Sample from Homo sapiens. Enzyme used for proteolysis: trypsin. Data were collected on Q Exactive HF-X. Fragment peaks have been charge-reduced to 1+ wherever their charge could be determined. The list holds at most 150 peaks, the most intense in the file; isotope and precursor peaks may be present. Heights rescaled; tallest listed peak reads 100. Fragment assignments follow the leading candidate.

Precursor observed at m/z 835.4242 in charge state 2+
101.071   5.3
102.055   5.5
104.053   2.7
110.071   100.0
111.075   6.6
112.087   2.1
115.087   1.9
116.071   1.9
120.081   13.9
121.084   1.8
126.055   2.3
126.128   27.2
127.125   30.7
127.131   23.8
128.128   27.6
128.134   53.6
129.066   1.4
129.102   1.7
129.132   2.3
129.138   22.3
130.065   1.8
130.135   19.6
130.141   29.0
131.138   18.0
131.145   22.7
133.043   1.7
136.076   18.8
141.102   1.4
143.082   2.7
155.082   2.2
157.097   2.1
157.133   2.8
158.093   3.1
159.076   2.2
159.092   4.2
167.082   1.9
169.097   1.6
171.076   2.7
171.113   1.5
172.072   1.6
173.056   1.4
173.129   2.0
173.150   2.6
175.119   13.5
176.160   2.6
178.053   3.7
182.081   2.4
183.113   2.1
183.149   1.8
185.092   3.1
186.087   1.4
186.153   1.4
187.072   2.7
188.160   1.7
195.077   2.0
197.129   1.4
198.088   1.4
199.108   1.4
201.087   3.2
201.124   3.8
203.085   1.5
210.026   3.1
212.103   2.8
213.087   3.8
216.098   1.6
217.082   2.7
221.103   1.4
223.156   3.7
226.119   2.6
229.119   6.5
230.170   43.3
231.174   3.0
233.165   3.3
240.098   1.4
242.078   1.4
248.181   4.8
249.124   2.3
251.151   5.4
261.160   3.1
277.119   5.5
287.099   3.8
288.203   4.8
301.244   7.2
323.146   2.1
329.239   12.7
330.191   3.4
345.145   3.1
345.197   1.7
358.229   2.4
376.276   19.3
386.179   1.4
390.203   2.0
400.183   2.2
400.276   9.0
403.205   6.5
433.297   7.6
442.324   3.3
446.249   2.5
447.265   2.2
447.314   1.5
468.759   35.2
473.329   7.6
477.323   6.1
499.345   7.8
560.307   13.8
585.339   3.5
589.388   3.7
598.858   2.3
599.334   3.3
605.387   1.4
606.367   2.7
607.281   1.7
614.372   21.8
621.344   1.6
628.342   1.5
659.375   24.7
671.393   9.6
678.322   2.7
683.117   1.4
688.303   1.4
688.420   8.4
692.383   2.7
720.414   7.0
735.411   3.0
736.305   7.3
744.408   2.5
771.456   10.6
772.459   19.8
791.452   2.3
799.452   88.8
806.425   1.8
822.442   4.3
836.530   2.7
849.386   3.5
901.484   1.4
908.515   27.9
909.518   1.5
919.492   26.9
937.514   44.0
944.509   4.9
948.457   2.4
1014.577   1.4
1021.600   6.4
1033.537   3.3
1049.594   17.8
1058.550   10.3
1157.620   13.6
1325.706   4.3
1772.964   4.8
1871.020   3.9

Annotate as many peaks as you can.
y(1) +Y 182.081 | y(2) +Y 345.145 | b(1) +(tmt)-V 329.239 | b(2) +A 400.276 | b(3) +V 499.345 | b(4) +D 614.372 | b(5) +G 671.393 | b(6) +Q 799.452 | b(7)²⁺ +H 468.759 | b(8) +L 1049.594 | b(10) +FE 1325.706 | b(7)-NH3 919.492 | a(1) 301.244 | a(6) 771.456 | a(8) 1021.600 | internal GQ-CO 158.093 | internal AV 171.113 | internal DG 173.056 | internal GQ 186.087 | internal HL-CO 223.156 | internal LF-CO 233.165 | internal FE-CO 249.124 | internal HL 251.151 | internal LF 261.160 | internal FE 277.119 | internal GQH 323.146 | internal LFE 390.203 | internal VDGQ 400.183 | imm. Q 101.071 | imm. E 102.055 | imm. H 110.071 | imm. F 120.081 | imm. Y 136.076 | cleaved tag 230.170 | reporter ion 126.128 | reporter ion 127.125 | reporter ion 127.131 | reporter ion 128.128 | reporter ion 128.134 | reporter ion 129.132 | reporter ion 129.138 | reporter ion 130.135 | reporter ion 130.141 | reporter ion 131.138 | reporter ion 131.145 | imm. H M+1 111.075 | imm. F M+1 121.084 | cleaved tag M+1 231.174

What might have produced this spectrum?
(tmt)-VAVDGQHLFEYY
Certainty: 0.99
Close rivals: -

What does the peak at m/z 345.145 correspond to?
The signal at m/z 345.145 is annotated y(2): the last 2 residues (YY), charge 1+.